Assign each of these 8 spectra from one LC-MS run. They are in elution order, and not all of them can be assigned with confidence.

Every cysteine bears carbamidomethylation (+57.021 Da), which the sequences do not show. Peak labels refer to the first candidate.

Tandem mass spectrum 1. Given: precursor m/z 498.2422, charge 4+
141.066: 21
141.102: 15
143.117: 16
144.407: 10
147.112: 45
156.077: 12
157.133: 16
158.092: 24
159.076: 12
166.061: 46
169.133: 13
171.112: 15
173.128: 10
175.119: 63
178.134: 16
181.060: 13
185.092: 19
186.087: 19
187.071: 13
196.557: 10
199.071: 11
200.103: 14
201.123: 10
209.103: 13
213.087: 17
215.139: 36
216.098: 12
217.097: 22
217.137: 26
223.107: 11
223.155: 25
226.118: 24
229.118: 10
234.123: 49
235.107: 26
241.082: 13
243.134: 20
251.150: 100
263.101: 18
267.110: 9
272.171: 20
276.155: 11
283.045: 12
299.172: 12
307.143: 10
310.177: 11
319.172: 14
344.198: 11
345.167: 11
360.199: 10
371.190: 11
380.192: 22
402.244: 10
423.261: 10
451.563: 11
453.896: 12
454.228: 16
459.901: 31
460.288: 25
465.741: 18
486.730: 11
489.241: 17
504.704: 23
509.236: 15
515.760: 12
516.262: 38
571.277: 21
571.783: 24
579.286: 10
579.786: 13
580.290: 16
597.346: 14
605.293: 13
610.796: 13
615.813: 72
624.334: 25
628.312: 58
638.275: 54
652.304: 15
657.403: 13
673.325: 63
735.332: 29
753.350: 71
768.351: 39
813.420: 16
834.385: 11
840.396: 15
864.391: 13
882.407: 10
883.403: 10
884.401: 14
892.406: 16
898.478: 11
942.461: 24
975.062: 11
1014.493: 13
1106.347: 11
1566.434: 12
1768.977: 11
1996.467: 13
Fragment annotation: {"147.112": "y1", "200.103": "internal GAA", "223.155": "a2", "226.118": "internal PGA", "251.150": "b2", "276.155": "y2", "380.192": "b3", "451.563": "y13+++", "509.236": "b4", "515.760": "y10++", "571.277": "y11-NH3++", "571.783": "y11-NH3++ isotope", "579.786": "y11++", "580.290": "y11++ isotope", "628.312": "y12++", "638.275": "b5", "735.332": "b6"}
What it could be: {"LHEEEPPQNMRPGAAGEK": "99%"}
Precursor error: +1.1 ppm
Bonds covered: 9 of 17
Protein: Eukaryotic translation initiation factor 2A (EIF2A, A0A671TG11)
Likely co-fragmented peptide: LHNAIESEHTLAR (3+, m/z 497.60): y1 175.119, y4 460.288, y5 597.346, y7 813.420, y8 942.461

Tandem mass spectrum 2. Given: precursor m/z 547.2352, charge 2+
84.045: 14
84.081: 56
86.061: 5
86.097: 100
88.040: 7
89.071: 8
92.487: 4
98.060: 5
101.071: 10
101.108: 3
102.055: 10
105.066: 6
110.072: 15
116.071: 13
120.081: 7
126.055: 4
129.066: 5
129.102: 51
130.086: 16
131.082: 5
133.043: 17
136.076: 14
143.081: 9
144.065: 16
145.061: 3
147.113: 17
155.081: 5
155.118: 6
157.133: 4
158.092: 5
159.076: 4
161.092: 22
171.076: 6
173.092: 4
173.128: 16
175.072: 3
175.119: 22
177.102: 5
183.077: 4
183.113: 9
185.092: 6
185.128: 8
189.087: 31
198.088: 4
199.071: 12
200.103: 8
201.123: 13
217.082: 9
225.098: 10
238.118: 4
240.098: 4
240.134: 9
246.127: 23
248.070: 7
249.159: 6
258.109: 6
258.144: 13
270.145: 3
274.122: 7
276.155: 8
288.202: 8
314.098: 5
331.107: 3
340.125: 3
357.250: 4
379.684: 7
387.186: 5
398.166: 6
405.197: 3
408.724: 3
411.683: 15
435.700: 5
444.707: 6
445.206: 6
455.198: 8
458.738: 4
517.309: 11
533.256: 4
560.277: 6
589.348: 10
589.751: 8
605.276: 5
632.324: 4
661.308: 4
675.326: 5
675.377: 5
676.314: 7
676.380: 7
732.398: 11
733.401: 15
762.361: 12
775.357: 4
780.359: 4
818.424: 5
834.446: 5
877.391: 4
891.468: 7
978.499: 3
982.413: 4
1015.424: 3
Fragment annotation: {"84.045": "immonium E-H2O", "86.097": "immonium L/I", "88.040": "a1", "102.055": "immonium E", "158.092": "y1-NH3", "175.119": "y1", "189.087": "a2", "199.071": "b2-H2O", "217.082": "b2", "288.202": "y2", "314.098": "b3-H2O", "675.326": "y5", "762.361": "y6", "877.391": "y7"}
What it could be: {"DTDSEEEIR": "85%", "something unlisted": "15%"}
Precursor error: -1.2 ppm
Bonds covered: 5 of 8

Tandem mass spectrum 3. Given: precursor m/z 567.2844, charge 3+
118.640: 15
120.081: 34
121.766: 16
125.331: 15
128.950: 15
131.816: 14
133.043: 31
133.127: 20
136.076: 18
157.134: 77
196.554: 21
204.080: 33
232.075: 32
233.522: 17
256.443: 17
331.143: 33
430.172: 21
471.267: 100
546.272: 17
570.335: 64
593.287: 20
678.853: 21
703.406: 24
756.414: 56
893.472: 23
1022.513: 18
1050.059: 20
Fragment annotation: {"133.043": "immonium C(cam)", "136.076": "immonium Y", "157.134": "a2", "204.080": "internal CA-CO", "232.075": "internal CA", "331.143": "internal CAV", "430.172": "internal YEH", "471.267": "y4", "570.335": "y5", "593.287": "y9++", "756.414": "y6", "893.472": "y7", "1022.513": "y8"}
What it could be: {"ALCAVYEHWVPQAR": "90%"}
Precursor error: +0.8 ppm
Bonds covered: 6 of 13
Protein: UDP-glucose 6-dehydrogenase (UGDH, A0A671TG35)

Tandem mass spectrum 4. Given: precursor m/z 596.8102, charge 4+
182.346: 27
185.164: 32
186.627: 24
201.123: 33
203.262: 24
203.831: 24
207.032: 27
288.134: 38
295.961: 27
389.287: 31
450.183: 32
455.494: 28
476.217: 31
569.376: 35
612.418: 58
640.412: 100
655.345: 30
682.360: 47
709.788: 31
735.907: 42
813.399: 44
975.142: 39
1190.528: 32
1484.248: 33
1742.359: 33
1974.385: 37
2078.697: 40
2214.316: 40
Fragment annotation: {"569.376": "b5", "612.418": "a6", "640.412": "b6", "682.360": "y6", "813.399": "y7"}
What it could be: {"RVIISAPSADAPM[Oxidation]FVMGVNHQK": "55%", "something unlisted": "45%"}

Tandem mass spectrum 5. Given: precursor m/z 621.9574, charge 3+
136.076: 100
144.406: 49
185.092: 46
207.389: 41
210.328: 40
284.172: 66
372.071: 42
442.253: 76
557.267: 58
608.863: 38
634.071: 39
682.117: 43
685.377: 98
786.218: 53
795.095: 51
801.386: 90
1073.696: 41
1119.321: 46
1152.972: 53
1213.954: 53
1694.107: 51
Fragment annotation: {"136.076": "immonium Y", "284.172": "y2", "557.267": "y5", "801.386": "y7"}
What it could be: {"DEPSVAAMVYPFTGDHK": "60%", "something unlisted": "40%"}

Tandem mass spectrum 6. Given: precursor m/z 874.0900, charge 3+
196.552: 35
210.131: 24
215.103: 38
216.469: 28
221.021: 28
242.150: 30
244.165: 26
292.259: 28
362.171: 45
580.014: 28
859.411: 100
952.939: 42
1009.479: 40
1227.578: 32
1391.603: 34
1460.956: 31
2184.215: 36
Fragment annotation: {"215.103": "b2", "242.150": "internal LQ", "362.171": "b3", "859.411": "y8", "952.939": "y17++", "1009.479": "y18++"}
What it could be: {"VDFLQLMIDSQNNKDPSGVEQDK": "60%", "something unlisted": "40%"}

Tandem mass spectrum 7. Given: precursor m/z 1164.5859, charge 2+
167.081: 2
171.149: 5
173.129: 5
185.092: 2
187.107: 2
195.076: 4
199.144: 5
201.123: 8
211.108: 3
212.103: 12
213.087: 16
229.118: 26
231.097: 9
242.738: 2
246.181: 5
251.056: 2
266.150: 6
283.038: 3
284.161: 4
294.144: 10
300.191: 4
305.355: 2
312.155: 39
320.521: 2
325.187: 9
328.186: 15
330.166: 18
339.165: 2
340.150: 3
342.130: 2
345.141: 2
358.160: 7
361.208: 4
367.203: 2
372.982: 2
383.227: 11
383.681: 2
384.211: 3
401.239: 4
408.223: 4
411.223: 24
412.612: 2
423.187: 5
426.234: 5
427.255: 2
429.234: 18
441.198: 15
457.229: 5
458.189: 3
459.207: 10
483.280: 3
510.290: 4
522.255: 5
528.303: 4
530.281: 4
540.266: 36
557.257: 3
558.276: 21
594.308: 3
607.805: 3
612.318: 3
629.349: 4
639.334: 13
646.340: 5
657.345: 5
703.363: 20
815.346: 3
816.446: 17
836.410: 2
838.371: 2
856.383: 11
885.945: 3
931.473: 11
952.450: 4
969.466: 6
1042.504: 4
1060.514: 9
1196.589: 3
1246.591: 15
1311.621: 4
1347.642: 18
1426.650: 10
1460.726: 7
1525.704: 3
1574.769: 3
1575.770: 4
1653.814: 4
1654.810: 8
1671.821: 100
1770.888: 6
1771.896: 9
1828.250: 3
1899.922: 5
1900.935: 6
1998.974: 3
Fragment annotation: {"171.149": "internal VV-CO", "173.129": "internal TV-CO", "199.144": "internal VV", "201.123": "internal TV", "211.108": "internal VE-H2O", "212.103": "internal PN", "213.087": "b2-H2O", "229.118": "internal VE", "231.097": "b2", "246.181": "y2", "300.191": "internal TVV", "312.155": "b3-H2O", "325.187": "internal PNI", "328.186": "internal VVE", "330.166": "b3", "340.150": "internal EDI-H2O", "358.160": "internal EDI", "361.208": "y3", "401.239": "a4", "411.223": "b4-H2O", "426.234": "internal PNIT", "427.255": "internal VVEV", "429.234": "b4", "459.207": "y4-NH3", "530.281": "a5", "540.266": "b5-H2O", "558.276": "b5", "612.318": "internal PNITW", "629.349": "a6", "639.334": "b6-H2O", "646.340": "y6", "657.345": "b6", "703.363": "y7", "816.446": "y8", "836.410": "y15++", "885.945": "y16++", "931.473": "y9", "1042.504": "y10-H2O", "1060.514": "y10", "1246.591": "y11", "1347.642": "y12", "1460.726": "y13", "1574.769": "y14", "1575.770": "y14 isotope", "1653.814": "y15-H2O", "1654.810": "y15-H2O isotope", "1671.821": "y15", "1770.888": "y16", "1771.896": "y16 isotope", "1899.922": "y17", "1900.935": "y17 isotope"}
What it could be: {"ETVVEVPNITWEDIGGLDDVK": "99%"}
Precursor error: +1.7 ppm
Bonds covered: 16 of 20
Protein: Transitional endoplasmic reticulum ATPase (VCP, A0A671VWG5)

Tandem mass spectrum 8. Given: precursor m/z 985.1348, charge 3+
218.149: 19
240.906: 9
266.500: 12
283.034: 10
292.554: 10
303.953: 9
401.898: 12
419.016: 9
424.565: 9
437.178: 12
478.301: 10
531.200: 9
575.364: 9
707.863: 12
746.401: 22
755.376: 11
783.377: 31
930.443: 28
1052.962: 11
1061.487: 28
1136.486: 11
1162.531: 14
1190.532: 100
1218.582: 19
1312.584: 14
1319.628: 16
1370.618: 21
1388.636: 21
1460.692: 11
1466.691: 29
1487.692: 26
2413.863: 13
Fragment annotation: {"218.149": "y2", "478.301": "y4", "531.200": "internal DHMF", "746.401": "y6", "783.377": "b7", "930.443": "b8", "1061.487": "b9", "1162.531": "a10", "1190.532": "b10", "1218.582": "y10", "1319.628": "y11", "1370.618": "b12-H2O", "1388.636": "b12", "1466.691": "y12", "1487.692": "b13"}
What it could be: {"[Gln->pyro-Glu]-QVDRPGFFMEPTVFTEVEDHMFIAK": "90%"}
Precursor error: -0.0 ppm
Bonds covered: 11 of 24
Protein: 10-formyltetrahydrofolate dehydrogenase (ALDH1L2, A0A671WGF7)

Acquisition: The sample is from Sparus aurata. Digestion protease: trypsin. MS/MS acquired on Q Exactive.